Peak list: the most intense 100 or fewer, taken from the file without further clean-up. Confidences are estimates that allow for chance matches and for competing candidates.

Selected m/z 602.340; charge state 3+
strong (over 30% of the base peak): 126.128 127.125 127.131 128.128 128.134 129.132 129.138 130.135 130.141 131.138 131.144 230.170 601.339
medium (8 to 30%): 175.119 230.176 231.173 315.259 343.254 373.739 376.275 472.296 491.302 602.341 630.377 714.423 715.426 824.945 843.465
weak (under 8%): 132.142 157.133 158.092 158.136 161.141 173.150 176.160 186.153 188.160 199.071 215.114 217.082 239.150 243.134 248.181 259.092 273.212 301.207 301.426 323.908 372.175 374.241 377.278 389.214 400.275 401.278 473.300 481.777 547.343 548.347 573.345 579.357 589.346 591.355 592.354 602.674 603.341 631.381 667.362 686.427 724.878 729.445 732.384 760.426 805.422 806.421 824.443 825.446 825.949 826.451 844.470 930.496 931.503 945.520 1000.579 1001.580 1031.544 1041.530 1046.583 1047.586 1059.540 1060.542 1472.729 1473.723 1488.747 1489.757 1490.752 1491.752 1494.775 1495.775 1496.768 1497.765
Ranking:
* [TMT6plex]-IEELESEVRDK[TMT6plex]	0.99
Molecular formula: C72[13C]8H135N17[15N]2O27 | Explained intensity: 79% | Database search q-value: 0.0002 | Protein: Homer protein homolog 2 (Homer2, Q9QWW1) | Position in protein: 253-263 | Residues the ladder does not order: E3-L4, V8-R9
Peak annotations:
230.170	cleaved tag
128.128	reporter
131.144	reporter
128.134	reporter
129.138	reporter
130.135	reporter
127.131	reporter
127.125	reporter
130.141	reporter
131.138	reporter
129.132	reporter
126.128	reporter
376.275	y1
714.423	b4
491.302	y2
343.254	b1
472.296	b2
373.739	y4^2
602.341	prec^3
315.259	a1
843.465	b5
231.173	cleaved tag isotope
630.377	y3-NH3
715.426	b4 isotope
573.345	a3
844.470	b5 isotope
374.241	y4^2 isotope
930.496	b6
481.777	y6^2
602.674	prec^3 isotope
729.445	y4-NH3
377.278	y1 isotope
931.503	b6 isotope
372.175	EEL internal
686.427	a4
132.142	reporter isotope
631.381	y3-NH3 isotope
473.300	b2 isotope
1041.530	b7-H2O
945.520	y6-NH3
1059.540	b7
667.362	y9^2
1031.544	a7

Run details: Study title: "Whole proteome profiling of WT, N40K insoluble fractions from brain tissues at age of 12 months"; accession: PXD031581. The sample is from Mus musculus. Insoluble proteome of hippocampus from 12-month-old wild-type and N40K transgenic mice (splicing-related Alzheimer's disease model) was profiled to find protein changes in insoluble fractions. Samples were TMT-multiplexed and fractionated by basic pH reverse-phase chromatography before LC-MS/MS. For digestion, trypsin was used. The fragmentation method was HCD, and the measurements were made on Q Exactive HF.